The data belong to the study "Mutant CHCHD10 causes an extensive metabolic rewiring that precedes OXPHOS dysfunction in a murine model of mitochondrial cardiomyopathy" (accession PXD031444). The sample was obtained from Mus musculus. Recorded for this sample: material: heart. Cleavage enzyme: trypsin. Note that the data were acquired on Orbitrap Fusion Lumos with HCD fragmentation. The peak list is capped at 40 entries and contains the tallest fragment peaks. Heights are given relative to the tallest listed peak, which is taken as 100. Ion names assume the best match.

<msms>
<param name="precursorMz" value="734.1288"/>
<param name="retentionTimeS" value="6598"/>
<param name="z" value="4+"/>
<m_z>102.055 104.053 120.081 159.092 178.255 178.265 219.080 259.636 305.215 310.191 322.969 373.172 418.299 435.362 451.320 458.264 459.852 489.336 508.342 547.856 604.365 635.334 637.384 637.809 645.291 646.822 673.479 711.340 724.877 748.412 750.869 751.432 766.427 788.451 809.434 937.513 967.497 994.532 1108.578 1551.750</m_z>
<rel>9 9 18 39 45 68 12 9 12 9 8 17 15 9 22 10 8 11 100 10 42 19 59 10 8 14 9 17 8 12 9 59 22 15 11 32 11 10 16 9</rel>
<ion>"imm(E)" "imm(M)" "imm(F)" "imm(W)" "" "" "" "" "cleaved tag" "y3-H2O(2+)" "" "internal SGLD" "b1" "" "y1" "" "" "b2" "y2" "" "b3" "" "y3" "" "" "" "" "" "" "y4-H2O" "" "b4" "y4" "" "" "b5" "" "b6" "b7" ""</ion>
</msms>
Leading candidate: (+304.21)-LADFWGNNSEILSGLDMEEGK(+304.21)
Match confidence: 99%
Chemical formula: C117[13C]14H203N27[15N]4O42S
Share of listed intensity explained: 62%
Bond coverage: 11 of 20
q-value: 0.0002
Protein: Transport and Golgi organization 2 homolog (Tango2, P54797)
Precursor neutral mass: 2932.486 Da
Stretches of unproven order: N8-M17